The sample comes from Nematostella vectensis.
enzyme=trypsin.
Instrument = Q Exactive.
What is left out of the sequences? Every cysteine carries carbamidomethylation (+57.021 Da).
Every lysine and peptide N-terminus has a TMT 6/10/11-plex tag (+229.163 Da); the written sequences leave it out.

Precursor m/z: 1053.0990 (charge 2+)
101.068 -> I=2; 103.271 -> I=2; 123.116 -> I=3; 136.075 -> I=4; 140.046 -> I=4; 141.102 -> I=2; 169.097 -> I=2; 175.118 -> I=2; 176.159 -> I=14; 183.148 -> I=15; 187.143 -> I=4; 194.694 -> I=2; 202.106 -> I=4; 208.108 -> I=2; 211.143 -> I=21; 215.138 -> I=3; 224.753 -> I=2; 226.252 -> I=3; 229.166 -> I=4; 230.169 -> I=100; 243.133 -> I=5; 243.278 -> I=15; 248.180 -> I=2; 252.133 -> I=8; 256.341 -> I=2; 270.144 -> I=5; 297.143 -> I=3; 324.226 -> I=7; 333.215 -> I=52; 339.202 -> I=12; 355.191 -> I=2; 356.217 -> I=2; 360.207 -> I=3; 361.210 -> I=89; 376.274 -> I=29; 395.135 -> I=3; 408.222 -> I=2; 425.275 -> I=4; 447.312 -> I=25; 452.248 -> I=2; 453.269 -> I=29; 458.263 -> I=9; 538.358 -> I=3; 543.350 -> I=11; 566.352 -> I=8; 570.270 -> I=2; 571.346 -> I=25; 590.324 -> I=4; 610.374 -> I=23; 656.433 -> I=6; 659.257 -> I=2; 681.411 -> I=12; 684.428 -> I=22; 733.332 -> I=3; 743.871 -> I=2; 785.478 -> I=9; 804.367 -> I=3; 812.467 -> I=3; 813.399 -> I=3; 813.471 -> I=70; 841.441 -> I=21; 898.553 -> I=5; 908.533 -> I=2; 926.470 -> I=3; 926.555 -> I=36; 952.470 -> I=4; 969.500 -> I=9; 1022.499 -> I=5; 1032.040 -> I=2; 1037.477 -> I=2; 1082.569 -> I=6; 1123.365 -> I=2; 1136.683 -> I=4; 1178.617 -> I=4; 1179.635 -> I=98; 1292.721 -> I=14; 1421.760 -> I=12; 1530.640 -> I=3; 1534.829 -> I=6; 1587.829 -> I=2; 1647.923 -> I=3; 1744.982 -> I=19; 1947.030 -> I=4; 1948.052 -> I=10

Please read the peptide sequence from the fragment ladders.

The precursor appears at m/z 1053.0990 with charge 2+; its neutral mass is 2104.183 Da.

y ladder as read from the C-terminus, with water plus a proton (19.018) as the base:
y1 376.274: +357.256 = K(+229.16)
y2 447.312: +71.038 = A
y3 610.374: +163.062 = Y
y4 681.411: +71.037 = A
y5 841.441: +160.030 = C(+57.02)
y6 969.500: +128.059 = Q
y8 1179.635: +210.135 = a gap that may be L/I + P (this step gives no order)
y9 1292.721: +113.086 = L/I
y10 1421.760: +129.039 = E
y12 1647.923: +226.163 = maybe L/I + L/I
y13 1744.982: +97.059 = P
Taking the last y ion from MH+ leaves 360.21 = M with the terminal +229.16

b series, reading in from the N-terminus, initial value a proton (1.007):
b1 361.210: +360.203 = M with the terminal +229.16
b2 458.263: +97.053 = P
b3 571.346: +113.083 = L/I
b4 684.428: +113.082 = L/I
b5 813.471: +129.043 = E
b6 926.555: +113.084 = L/I
b8 1136.683: +210.128 = a gap that may be L/I + P (this step gives no order)

What the steps support is MPLLEL[gap 210.128]QCAYAK; they leave the rest open. L = Leu or Ile.

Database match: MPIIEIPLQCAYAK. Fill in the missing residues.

210.128 = PL (calculated 210.137)
Calculated mass 2104.183 Da; observed 2104.183 Da.

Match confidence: 0.99
Ions assigned: 376.27 [y(1)], 447.31 [y(2)], 610.37 [y(3)], 681.41 [y(4)], 841.44 [y(5)], 969.50 [y(6)], 1179.64 [y(8)], 590.32 [y(8)++], 1292.72 [y(9)], 1421.76 [y(10)], 1647.92 [y(12)], 1744.98 [y(13)], 361.21 [b(1)], 458.26 [b(2)], 571.35 [b(3)], 684.43 [b(4)], 813.47 [b(5)], 926.56 [b(6)], 1136.68 [b(8)], 952.47 [y(6)-NH3], 333.22 [a(1)], 543.35 [a(3)], 656.43 [a(4)], 785.48 [a(5)], 183.15 [int. PI-CO], 211.14 [int. PI], 215.14 [int. IE-CO], 243.13 [int. IE], 324.23 [int. PII], 339.20 [int. PLQ], 356.22 [int. IIE], 395.14 [int. CAY], 453.27 [int. PIIE], 566.35 [int. PIIEI], 570.27 [int. PLQCA], 733.33 [int. PLQCAY], 136.08 [imm(Y)], 230.17 [intact tag]